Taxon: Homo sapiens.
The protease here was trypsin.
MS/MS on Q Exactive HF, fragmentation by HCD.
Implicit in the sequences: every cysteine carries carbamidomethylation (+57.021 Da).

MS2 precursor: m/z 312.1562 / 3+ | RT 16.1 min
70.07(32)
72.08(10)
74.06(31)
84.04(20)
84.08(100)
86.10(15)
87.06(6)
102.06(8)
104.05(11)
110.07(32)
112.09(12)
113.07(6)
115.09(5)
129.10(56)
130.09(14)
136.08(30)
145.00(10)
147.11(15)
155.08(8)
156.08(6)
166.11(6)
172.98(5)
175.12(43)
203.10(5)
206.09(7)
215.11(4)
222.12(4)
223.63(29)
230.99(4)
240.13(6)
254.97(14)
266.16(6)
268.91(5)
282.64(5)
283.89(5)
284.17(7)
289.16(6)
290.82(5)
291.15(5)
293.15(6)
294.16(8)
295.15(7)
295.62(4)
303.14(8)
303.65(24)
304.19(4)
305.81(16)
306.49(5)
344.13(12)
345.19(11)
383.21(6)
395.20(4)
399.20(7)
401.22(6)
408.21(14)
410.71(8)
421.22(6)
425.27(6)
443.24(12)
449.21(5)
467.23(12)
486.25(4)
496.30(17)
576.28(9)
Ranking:
1) TEKYEHK - 0.85
Modifications: none
Calculated mass: 933.4556 Da
Precursor error: -9.4 ppm
Intensity explained: 44%
Backbone bonds with an ion: 3 of 6
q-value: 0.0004
Protein match: Nucleolar protein 58 (NOP58, Q9Y2X3)
Position in protein: 416-422
Residues whose order the peaks leave open: T1-K3, Y4-E5
Labelled peaks:
- y1, 147.11
- y1²⁺, 74.06
- y2, 284.17
- y4, 576.28
- y1-H2O, 129.10
- y1-NH3, 130.09
- y2-H2O, 266.16
- y3-H2O, 395.20
- y6-H2O²⁺, 408.21
- a2, 203.10
- precursor-NH3³⁺, 306.49
- Imm-E-H2O, 84.04
- Imm-K-NH3, 84.08
- Imm-E, 102.06
- Imm-H, 110.07
- Imm-Y, 136.08